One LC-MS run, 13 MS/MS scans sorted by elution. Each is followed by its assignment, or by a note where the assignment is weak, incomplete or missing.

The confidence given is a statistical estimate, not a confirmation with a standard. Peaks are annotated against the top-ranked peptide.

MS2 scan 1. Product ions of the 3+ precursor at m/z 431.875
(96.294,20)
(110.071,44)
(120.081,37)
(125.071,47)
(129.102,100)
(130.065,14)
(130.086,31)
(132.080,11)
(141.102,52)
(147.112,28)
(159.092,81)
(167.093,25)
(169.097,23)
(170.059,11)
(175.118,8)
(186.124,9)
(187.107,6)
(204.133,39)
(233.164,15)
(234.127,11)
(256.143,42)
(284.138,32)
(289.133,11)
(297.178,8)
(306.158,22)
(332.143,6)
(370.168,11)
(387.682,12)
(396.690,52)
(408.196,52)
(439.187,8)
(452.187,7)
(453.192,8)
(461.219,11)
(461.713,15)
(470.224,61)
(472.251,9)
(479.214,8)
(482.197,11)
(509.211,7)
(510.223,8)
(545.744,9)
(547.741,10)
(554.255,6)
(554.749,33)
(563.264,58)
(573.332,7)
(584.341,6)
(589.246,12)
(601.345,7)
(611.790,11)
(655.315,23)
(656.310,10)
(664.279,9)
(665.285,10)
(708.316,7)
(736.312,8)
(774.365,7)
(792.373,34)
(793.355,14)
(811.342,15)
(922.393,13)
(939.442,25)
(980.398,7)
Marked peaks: 147.112: y1 +K, 204.133: y2 +G, 167.093: y3++ +E, 655.315: y5 +H(cam)Q, 792.373: y6 +H, 396.690: y6++, 939.442: y7 +F, 470.224: y7++, 563.264: y8++ +W, 611.790: y9++ +P, 408.196: y9+++, 169.097: b2 +AP, 545.744: b8++, 129.102: y1-H2O, 130.086: y1-NH3, 186.124: y2-H2O, 187.107: y2-NH3, 774.365: y6-H2O, 387.682: y6-H2O++, 461.219: y7-H2O++, 461.713: y7-NH3++, 554.255: y8-H2O++, 554.749: y8-NH3++, 141.102: a2, 256.143: PW-CO internal, 284.138: PW internal, 332.143: HH(cam) internal, 452.187: H(cam)QE internal, 479.214: FHH(cam) internal, 509.211: H(cam)QEG internal, 589.246: HH(cam)QE internal, 110.071: immonium H, 120.081: immonium F, 159.092: immonium W
First choice: APWFHH(cam)QEGK (favoured); or APWFHHQE(cam)GK (outside chance)
The peaks do not settle the modification site.

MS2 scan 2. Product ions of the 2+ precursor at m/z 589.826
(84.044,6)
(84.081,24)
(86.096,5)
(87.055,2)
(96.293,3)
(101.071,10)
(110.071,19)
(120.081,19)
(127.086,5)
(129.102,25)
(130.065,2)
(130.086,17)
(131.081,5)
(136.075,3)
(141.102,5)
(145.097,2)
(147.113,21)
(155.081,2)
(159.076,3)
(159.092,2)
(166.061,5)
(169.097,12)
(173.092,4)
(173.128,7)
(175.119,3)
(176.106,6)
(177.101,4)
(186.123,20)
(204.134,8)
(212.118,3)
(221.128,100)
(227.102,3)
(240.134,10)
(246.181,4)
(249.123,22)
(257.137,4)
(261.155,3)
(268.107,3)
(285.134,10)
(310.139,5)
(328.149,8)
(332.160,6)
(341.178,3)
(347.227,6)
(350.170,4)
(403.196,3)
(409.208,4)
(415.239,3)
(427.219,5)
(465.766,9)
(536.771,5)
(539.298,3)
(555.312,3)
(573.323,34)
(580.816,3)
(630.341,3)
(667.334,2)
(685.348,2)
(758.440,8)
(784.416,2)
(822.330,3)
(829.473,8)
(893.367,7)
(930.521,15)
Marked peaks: 147.113: y1 +K, 246.181: y2 +V, 347.227: y3 +T, 573.323: y5 +PE, 758.440: y6 +K(cam), 829.473: y7 +A, 415.239: y7++, 930.521: y8 +T, 465.766: y8++, 539.298: y9++ +F, 249.123: b2 +TF, 350.170: b3 +T, 129.102: y1-H2O, 130.086: y1-NH3, 555.312: y5-H2O, 332.160: b3-H2O, 403.196: b4-H2O, 221.128: a2, 580.816: precursor-H2O++, 145.097: TA-CO internal, 155.081: TA-H2O internal, 173.092: TA internal, 227.102: PE internal, 310.139: PET-H2O internal, 328.149: PET internal, 427.219: PETV internal, 84.044: immonium E-H2O, 84.081: immonium K-NH3, 120.081: immonium F
First choice: TFTAK(cam)PETVK (favoured)

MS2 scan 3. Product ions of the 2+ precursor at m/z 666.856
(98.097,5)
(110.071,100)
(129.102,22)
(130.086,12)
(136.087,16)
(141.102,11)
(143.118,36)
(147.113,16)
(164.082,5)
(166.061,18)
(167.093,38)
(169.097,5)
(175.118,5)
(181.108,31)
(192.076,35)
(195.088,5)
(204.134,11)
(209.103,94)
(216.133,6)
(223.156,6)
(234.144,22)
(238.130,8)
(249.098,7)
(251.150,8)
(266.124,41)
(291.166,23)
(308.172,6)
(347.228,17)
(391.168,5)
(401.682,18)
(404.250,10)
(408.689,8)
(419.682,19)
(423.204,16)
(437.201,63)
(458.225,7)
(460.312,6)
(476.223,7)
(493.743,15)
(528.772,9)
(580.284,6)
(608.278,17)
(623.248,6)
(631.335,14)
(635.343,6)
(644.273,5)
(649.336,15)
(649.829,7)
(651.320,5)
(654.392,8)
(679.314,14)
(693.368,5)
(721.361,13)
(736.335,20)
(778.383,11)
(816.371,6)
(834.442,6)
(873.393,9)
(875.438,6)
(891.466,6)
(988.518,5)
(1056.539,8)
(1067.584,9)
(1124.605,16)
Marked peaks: 147.113: y1 +K, 234.144: y2 +S, 347.228: y3 +I, 460.312: y4 +I, 654.392: y5 +H(cam), 1067.584: y9, 1124.605: y10 +G, 631.335: y11++ +H, 209.103: b2 +AH, 266.124: b3 +G, 679.314: b7, 873.393: b8 +H(cam), 437.201: b8++, 493.743: b9++ +I, 129.102: y1-H2O, 130.086: y1-NH3, 216.133: y2-H2O, 181.108: a2, 238.130: a3, 651.320: a7, 167.093: HG-CO internal, 195.088: HG internal, 308.172: IH(cam) internal, 110.071: immonium H
First choice: AHGGENIH(cam)IISK (favoured)

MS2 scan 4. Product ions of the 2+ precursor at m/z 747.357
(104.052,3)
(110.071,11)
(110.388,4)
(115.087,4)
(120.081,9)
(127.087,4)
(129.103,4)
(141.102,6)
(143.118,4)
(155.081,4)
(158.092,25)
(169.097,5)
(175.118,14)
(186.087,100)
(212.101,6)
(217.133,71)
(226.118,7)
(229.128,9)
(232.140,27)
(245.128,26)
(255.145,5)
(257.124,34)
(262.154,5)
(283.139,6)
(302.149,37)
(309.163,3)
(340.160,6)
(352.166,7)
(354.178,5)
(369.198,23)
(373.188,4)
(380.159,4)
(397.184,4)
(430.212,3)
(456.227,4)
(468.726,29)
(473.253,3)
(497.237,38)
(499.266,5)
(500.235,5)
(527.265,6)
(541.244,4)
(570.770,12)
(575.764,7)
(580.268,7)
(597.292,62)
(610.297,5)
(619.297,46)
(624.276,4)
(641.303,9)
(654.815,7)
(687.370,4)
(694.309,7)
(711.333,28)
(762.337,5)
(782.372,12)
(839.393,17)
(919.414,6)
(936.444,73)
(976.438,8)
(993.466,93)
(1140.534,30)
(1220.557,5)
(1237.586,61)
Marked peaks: 175.118: y1 +R, 232.140: y2 +G, 369.198: y3 +H, 500.235: y4 +M, 597.292: y5 +P, 711.333: y6 +N, 782.372: y7 +A, 839.393: y8 +G, 936.444: y9 +P, 468.726: y9++, 993.466: y10 +G, 497.237: y10++, 1140.534: y11 +F, 570.770: y11++, 1237.586: y12 +P, 619.297: y12++, 654.815: y13++ +A, 186.087: b2 +(cam)-AG, 257.124: b3 +A, 354.178: b4 +P, 580.268: y5-NH3, 694.309: y6-NH3, 919.414: y9-NH3, 976.438: y10-NH3, 1220.557: y12-NH3, 158.092: a2, 229.128: a3, 127.087: GP-CO internal, 141.102: AP-CO internal, 155.081: GP internal, 169.097: AP internal, 212.101: NP internal, 217.133: PF-CO internal, 226.118: GAP internal, 245.128: PF internal, 283.139: ANP internal, 302.149: PFG internal, 340.160: PGAN internal, 373.188: GAPF internal, 456.227: PFGPG internal, 104.052: immonium M, 110.071: immonium H, 120.081: immonium F
First choice: (cam)-AGAPFGPGANPMHGR (favoured)

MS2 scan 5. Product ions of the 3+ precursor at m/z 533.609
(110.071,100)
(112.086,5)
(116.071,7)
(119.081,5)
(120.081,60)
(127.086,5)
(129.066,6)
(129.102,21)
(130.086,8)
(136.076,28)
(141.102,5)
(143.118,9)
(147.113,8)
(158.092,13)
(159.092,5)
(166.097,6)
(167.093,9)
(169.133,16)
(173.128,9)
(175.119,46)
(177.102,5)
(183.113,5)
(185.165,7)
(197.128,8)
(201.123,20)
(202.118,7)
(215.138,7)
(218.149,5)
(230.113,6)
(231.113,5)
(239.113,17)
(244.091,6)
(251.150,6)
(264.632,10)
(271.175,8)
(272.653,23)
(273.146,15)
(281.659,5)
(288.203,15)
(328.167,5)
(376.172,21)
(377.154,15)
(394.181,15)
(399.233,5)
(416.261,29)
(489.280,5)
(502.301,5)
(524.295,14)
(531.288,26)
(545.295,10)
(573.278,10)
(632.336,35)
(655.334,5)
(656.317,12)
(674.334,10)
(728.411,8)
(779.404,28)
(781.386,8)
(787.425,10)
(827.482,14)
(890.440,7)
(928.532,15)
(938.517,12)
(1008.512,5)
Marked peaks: 175.119: y1 +R, 288.203: y2 +L, 416.261: y3 +Q, 531.288: y4 +D, 632.336: y5 +T, 779.404: y6 +F, 1008.512: y8 +TQ, 394.181: b3 +QQH, 158.092: y1-NH3, 271.175: y2-NH3, 399.233: y3-NH3, 890.440: y7-NH3, 239.113: b2-H2O, 376.172: b3-H2O, 377.154: b3-NH3, 573.278: b5-NH3, 169.133: PV-CO internal, 173.128: VT-CO internal, 183.113: VT-H2O internal, 197.128: PV internal, 201.123: VT internal, 202.118: TQ-CO internal, 230.113: TQ internal, 244.091: DQ internal, 110.071: immonium H, 112.086: immonium R-NH3, 120.081: immonium F
First choice: QQHPVTQFTDQLR isolated at M+1 (secure)
Share of listed intensity explained: 61%; Backbone bonds with an ion: 8 of 12

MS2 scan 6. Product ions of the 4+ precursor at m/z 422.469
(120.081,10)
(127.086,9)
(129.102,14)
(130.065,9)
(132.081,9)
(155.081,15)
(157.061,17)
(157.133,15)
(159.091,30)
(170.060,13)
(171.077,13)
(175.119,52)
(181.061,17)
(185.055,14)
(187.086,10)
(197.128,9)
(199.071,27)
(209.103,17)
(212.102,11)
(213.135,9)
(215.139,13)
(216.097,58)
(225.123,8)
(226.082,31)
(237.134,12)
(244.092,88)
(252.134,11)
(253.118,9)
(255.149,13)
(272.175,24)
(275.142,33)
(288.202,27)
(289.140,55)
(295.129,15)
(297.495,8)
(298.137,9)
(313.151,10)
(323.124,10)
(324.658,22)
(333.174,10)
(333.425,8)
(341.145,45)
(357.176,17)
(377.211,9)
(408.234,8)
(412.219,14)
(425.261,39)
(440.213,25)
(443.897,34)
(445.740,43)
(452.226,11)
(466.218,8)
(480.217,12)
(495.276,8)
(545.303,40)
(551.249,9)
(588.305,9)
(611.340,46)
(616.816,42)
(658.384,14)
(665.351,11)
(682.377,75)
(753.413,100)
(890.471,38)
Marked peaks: 175.119: y1 +R, 288.202: y2 +L, 425.261: y3 +H, 213.135: y3++, 611.340: y4 +W, 682.377: y5 +A, 753.413: y6 +A, 377.211: y6++, 890.471: y7 +H, 445.740: y7++, 297.495: y7+++, 495.276: y8++ +V, 588.305: y10++ +GE, 616.816: y11++ +G, 443.897: y12+++ +P, 333.174: y12++++, 244.092: b2 +NE, 357.176: b3 +L, 408.234: y3-NH3, 226.082: b2-H2O, 551.249: b6-NH3, 216.097: a2, 127.086: PG-CO internal, 155.081: PG internal, 209.103: HA internal, 212.102: PGG internal, 237.134: VH internal, 341.145: PGGE internal, 440.213: PGGEV internal, 466.218: HAAW internal, 159.091: immonium W, 333.425: y12++++ isotope
First choice: NELPGGEVHAAWHLR isolated at M+1 (secure)
Share of listed intensity explained: 65%; Backbone bonds with an ion: 12 of 14

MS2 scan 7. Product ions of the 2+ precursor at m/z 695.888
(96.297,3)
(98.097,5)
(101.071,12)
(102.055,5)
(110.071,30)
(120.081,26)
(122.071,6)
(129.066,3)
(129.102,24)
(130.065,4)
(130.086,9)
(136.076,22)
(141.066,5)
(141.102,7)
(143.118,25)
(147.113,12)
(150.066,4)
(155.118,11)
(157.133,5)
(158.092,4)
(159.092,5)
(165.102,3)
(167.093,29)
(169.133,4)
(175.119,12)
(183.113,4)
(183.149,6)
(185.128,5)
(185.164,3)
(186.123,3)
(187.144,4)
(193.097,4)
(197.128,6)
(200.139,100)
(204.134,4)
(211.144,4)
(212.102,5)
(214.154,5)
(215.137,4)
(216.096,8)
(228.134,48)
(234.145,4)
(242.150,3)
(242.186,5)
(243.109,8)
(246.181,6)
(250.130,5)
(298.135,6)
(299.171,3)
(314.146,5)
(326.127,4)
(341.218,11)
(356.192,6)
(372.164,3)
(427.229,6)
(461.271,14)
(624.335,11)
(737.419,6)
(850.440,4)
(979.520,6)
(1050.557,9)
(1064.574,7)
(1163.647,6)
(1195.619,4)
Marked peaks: 147.113: y1 +K, 246.181: y2 +V, 461.271: y4 +SQ, 624.335: y5 +Y, 737.419: y6 +L, 979.520: y8 +NQ, 1050.557: y9 +A, 1163.647: y10 +L, 228.134: b2 +(cam)-GL, 341.218: b3 +L, 129.102: y1-H2O, 130.086: y1-NH3, 200.139: a2, 157.133: LA-CO internal, 185.128: LA internal, 214.154: QL-CO internal, 216.096: SQ internal, 242.150: QL internal, 243.109: NQ internal, 299.171: LAN internal, 314.146: ANQ internal, 356.192: NQL internal, 427.229: LANQ internal, 101.071: immonium Q, 136.076: immonium Y
First choice: (cam)-GLLANQLYSQVK (favoured)

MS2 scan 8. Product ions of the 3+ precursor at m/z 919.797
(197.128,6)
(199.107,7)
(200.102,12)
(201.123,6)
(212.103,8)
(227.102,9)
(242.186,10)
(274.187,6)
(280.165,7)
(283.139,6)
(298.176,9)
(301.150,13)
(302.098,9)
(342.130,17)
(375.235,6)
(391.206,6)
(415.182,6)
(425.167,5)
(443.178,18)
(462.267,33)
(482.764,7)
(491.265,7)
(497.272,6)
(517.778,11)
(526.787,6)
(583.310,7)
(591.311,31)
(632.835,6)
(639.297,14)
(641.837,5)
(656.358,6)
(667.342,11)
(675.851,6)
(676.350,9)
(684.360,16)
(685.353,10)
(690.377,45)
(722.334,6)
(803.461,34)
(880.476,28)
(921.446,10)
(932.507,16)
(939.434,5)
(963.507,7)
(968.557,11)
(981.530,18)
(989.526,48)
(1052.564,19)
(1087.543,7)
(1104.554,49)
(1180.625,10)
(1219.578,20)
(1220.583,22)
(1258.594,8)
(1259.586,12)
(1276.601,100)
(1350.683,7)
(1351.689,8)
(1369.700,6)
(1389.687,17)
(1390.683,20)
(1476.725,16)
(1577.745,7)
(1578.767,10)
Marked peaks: 274.187: y2 +VR, 375.235: y3 +T, 462.267: y4 +S, 591.311: y5 +E, 690.377: y6 +V, 803.461: y7 +I, 932.507: y8 +E, 989.526: y9 +G, 1104.554: y10 +N(deam), 1219.578: y11 +D, 1276.601: y12 +G, 1389.687: y13 +I, 1476.725: y14 +S, 1577.745: y15 +T, 1258.594: y24++, 242.186: b2 +KL, 583.310: b5 +PED, 684.360: b6 +T, 391.206: b7++ +P, 880.476: b8 +V, 981.530: b9 +T, 491.265: b9++, 1052.564: b10 +A, 526.787: b10++, 1180.625: b11 +Q, 1259.586: y12-NH3, 963.507: b9-H2O, 517.778: b10-H2O++, 1350.683: b13-H2O, 1351.689: b13-NH3, 675.851: b13-H2O++, 676.350: b13-NH3++, 656.358: a6, 197.128: PV internal, 199.107: TP internal, 200.102: AQ internal, 201.123: VT internal, 227.102: PE internal, 280.165: TPV-H2O internal, 283.139: TAQ-H2O internal, 298.176: TPV internal, 301.150: TAQ internal, 302.098: N(deam)GE internal, 342.130: PED internal, 415.182: N(deam)GEI internal, 443.178: PEDT internal, 497.272: PVTAQ internal, 639.297: PEDTPV internal, 1220.583: y11 isotope, 1390.683: y13 isotope
First choice: KLPEDTPVTAQTSIGDN(deam)GEIVESTVR (secure)
Share of listed intensity explained: 88%; Backbone bonds with an ion: 21 of 25

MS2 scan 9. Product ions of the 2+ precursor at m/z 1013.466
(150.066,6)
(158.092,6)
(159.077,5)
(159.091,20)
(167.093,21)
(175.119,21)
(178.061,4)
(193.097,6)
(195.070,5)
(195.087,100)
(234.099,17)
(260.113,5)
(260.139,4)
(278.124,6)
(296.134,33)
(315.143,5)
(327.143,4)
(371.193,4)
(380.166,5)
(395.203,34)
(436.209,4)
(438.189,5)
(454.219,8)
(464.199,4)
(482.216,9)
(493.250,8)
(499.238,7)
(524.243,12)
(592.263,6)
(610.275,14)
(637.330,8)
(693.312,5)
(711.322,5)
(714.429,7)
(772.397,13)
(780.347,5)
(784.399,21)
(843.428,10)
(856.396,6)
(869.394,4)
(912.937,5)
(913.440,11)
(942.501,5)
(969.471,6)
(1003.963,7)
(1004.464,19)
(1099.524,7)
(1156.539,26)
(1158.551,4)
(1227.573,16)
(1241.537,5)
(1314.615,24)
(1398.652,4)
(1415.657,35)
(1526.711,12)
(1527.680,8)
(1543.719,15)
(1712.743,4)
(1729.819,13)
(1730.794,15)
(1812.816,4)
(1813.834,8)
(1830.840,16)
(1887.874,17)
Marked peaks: 175.119: y1 +R, 395.203: y3 +GY, 524.243: y4 +E, 637.330: y5 +I, 784.399: y6 +F, 913.440: y7 +E, 1099.524: y8 +W, 1156.539: y9 +G, 1227.573: y10 +A, 1314.615: y11 +S, 1415.657: y12 +T, 1543.719: y13 +Q, 1729.819: y14 +W, 1830.840: y15 +T, 1887.874: y16 +G, 195.087: b2 +HG, 296.134: b3 +T, 482.216: b4 +W, 610.275: b5 +Q, 711.322: b6 +T, 869.394: b8 +SA, 1241.537: b11 +GWE, 158.092: y1-NH3, 1398.652: y12-NH3, 1526.711: y13-NH3, 1712.743: y14-NH3, 856.396: y14-H2O++, 1812.816: y15-H2O, 1813.834: y15-NH3, 278.124: b3-H2O, 464.199: b4-H2O, 592.263: b5-H2O, 693.312: b6-H2O, 780.347: b7-H2O, 167.093: a2, 454.219: a4, 1003.963: precursor-H2O++, 1004.464: precursor-NH3++, 159.077: GT internal, 315.143: WQ internal, 159.091: immonium W
First choice: HGTWQTSAGWEFIEGYR isolated at M+1 (secure)
Share of listed intensity explained: 79%; Backbone bonds with an ion: 15 of 16

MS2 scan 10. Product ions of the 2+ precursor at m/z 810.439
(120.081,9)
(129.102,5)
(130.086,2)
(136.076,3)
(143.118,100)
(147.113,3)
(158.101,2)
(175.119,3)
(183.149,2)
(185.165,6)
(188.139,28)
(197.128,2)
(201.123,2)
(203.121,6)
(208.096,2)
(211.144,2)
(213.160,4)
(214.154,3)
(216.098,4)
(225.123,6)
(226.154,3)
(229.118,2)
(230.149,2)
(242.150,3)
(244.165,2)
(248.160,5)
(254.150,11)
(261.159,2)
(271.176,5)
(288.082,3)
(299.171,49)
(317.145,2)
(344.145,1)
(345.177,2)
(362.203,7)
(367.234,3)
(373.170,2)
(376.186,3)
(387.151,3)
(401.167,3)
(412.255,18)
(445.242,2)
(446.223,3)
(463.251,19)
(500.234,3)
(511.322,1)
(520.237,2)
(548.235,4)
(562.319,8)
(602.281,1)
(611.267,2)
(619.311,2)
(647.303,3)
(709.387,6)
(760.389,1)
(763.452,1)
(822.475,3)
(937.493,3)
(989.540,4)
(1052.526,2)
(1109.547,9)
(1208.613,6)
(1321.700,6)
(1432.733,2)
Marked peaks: 147.113: y1 +K, 248.160: y2 +T, 362.203: y3 +N, 463.251: y4 +T, 562.319: y5 +V, 709.387: y6 +F, 822.475: y7 +L, 937.493: y8 +D, 1052.526: y9 +D, 1109.547: y10 +G, 1208.613: y11 +V, 1321.700: y12 +L, 299.171: b2 +(cam)-IQ, 412.255: b3 +L, 511.322: b4 +V, 129.102: y1-H2O, 130.086: y1-NH3, 230.149: y2-H2O, 345.177: y3-NH3, 445.242: y4-H2O, 446.223: y4-NH3, 1432.733: y13-NH3, 143.118: a1, 271.176: a2, 185.165: LV-CO internal, 201.123: VT internal, 213.160: LV internal, 214.154: QL-CO internal, 216.098: TN internal, 229.118: DL internal, 242.150: QL internal, 261.159: LF internal, 288.082: GDD internal, 317.145: TNT internal, 344.145: DDL internal, 376.186: DLF internal, 387.151: VGDD internal, 401.167: GDDL internal, 120.081: immonium F
First choice: (cam)-IQLVGDDLFVTNTK (favoured)

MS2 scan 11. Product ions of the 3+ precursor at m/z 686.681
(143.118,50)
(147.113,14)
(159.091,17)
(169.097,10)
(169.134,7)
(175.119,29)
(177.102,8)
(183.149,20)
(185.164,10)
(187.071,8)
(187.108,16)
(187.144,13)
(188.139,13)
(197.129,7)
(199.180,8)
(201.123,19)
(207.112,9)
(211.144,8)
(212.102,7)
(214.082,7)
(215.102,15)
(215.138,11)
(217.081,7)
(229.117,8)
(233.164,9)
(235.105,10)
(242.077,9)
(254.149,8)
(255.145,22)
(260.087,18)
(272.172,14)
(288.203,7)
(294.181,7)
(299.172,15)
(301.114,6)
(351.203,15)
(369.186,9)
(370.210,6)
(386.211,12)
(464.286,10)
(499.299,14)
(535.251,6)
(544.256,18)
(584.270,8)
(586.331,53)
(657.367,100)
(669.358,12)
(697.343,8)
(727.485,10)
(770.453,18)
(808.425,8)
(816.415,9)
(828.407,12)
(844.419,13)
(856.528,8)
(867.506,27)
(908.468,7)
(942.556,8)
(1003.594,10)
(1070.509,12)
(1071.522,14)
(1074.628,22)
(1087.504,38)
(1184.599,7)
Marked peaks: 147.113: y1 +K, 294.181: y2 +F, 351.203: y3 +G, 464.286: y4 +L, 215.102: b2 +VD, 544.256: b5 +IDT, 187.108: a2, 159.091: immonium W
First choice: VDIDTSDKLYADAWLGFK isolated at M+1 (favoured)

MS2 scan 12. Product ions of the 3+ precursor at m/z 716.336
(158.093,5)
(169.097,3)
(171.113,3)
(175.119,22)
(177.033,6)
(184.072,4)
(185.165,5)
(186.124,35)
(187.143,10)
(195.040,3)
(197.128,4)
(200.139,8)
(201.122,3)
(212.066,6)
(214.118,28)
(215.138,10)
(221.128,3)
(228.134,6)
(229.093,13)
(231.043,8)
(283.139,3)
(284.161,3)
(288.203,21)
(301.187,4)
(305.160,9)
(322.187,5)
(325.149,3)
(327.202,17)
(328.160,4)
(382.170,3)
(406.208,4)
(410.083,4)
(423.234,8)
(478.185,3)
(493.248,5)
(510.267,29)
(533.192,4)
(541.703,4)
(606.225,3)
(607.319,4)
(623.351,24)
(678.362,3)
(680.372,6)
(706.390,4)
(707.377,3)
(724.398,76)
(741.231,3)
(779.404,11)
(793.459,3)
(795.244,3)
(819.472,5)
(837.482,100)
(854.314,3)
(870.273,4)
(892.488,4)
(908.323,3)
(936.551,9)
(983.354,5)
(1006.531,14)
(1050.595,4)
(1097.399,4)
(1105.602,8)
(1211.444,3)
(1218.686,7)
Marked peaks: 175.119: y1 +R, 322.187: y2 +F, 423.234: y3 +T, 510.267: y4 +S, 623.351: y5 +L, 724.398: y6 +T, 837.482: y7 +I, 936.551: y8 +V, 1050.595: y9 +N, 870.273: b6, 983.354: b7 +L, 1097.399: b8 +N, 1211.444: b9 +N, 158.093: y1-NH3, 305.160: y2-NH3, 406.208: y3-NH3, 706.390: y6-H2O, 707.377: y6-NH3, 819.472: y7-H2O, 795.244: b5-H2O, 171.113: GL internal, 186.124: NV-CO internal, 187.143: IT-CO internal, 197.128: IT-H2O internal, 200.139: LN-CO internal, 201.122: LS internal, 214.118: NV internal, 215.138: IT internal, 228.134: LN internal, 229.093: NN internal, 327.202: NVI internal, 328.160: NNV internal
First choice: FC(gsh)GAEGLNNVITLSTFR (probable)
Share of listed intensity explained: 74%; Backbone bonds with an ion: 11 of 16

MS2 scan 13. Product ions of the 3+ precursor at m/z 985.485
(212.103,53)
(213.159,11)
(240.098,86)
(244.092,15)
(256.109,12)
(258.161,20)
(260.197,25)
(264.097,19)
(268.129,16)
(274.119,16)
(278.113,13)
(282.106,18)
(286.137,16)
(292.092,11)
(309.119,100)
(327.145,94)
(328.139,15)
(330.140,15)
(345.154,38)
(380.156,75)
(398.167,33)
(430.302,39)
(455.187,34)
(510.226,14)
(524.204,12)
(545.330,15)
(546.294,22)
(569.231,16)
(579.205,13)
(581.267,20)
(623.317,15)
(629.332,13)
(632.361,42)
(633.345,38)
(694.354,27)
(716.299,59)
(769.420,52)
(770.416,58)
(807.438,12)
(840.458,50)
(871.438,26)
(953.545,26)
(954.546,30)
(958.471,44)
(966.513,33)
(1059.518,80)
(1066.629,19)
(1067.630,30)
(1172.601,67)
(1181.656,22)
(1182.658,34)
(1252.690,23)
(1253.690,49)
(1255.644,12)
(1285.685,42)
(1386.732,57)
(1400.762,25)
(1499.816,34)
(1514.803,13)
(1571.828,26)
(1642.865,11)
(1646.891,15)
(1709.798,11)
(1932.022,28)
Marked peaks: 546.294: y5, 871.438: y8 +THS, 958.471: y9 +S, 1059.518: y10 +T, 1172.601: y11 +L, 1285.685: y12 +L, 1386.732: y13 +T, 1499.816: y14 +L, 1646.891: y15 +F, 1932.022: y18 +PST, 966.513: y18++, 345.154: b3 +ASW, 327.145: b3-H2O, 268.129: PST-H2O internal, 286.137: PST internal
First choice: ASWVGDYNEPSTFLTLLTSTHSGNISR isolated at M+1 (probable)
Share of listed intensity explained: 30%; Backbone bonds with an ion: 11 of 26

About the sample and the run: The sample comes from Escherichia coli. Digest: trypsin. How were the spectra acquired? On Q Exactive, using HCD.